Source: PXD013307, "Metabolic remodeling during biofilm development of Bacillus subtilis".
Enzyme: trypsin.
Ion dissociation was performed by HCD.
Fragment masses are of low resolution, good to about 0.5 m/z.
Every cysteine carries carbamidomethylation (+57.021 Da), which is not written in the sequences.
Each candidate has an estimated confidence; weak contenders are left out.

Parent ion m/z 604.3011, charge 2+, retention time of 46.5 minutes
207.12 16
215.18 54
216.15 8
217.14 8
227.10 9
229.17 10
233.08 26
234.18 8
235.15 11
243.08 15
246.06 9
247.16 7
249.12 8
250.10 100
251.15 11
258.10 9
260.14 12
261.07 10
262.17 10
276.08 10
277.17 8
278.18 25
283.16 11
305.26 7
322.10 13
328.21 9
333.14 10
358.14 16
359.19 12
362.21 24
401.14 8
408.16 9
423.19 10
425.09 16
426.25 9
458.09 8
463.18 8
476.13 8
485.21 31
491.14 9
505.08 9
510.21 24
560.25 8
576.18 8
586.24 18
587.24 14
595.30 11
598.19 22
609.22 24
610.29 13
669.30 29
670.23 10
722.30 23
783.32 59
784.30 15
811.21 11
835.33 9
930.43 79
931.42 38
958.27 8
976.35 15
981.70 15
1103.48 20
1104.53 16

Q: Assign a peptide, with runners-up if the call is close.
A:
  NYFNAIYFR - 99%

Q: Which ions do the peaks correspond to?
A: 250.10 [a2]; 260.14 [b2-H2O]; 278.18 [b2]; 322.10 [y2]; 408.16 [b3-NH3]; 425.09 [b3]; 485.21 [y3]; 595.30 [p-H2O++]; 598.19 [y4]; 669.30 [y5]; 670.23 [y5 isotope]; 783.32 [y6]; 784.30 [y6 isotope]; 930.43 [y7]; 931.42 [y7 isotope]

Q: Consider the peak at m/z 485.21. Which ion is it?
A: m/z 485.21: y3, the last 3 residues (YFR), charge 1+.

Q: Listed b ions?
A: b2 and b3.

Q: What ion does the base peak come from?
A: The peak at m/z 250.10 comes from a2, that is, the first 2 residues (NY), charge 1+, minus CO.

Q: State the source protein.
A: Putative ring-cleaving dioxygenase MhqO (mhqO, P96693), residues 249 to 257.